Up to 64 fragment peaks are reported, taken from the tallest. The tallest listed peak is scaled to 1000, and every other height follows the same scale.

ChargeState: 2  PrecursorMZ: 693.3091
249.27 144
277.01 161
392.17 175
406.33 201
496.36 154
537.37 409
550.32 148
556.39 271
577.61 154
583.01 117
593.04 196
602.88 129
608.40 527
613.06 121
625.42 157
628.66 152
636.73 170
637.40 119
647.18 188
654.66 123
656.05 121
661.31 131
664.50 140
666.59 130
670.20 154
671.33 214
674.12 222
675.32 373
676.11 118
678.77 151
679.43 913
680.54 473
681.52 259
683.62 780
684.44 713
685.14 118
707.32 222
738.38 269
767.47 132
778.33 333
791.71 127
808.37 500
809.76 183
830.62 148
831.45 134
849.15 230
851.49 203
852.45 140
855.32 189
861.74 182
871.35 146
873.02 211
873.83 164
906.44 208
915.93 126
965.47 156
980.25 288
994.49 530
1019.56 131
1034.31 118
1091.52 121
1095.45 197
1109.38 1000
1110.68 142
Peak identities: 1109.38 = y10, 679.43 = y7, 994.49 = y9, 608.40 = y6, 808.37 = y8, 680.54 = y7 M+1, 537.37 = y5, 778.33 = b6, 980.25 = b8, 707.32 = b5, 406.33 = y4, 1095.45 = b9, 392.17 = b3, 636.73 = y11 2+, 277.01 = b2, 550.32 = a4, 249.27 = a2, 661.31 = y7-H2O
Rank 1: LYDWEAAMDGSK, 99%
PTMs: none
Calculated mass: 1384.5969 Da
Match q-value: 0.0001
Measured neutral mass: 1384.604 Da

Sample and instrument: The study covers Bathymodiolus thermophilus and Bathymodiolus azoricus. Sample details: material: gill tissue. The peptides come from proteins digested with trypsin. Fragments were measured at unit resolution, so match them within 0.5 m/z.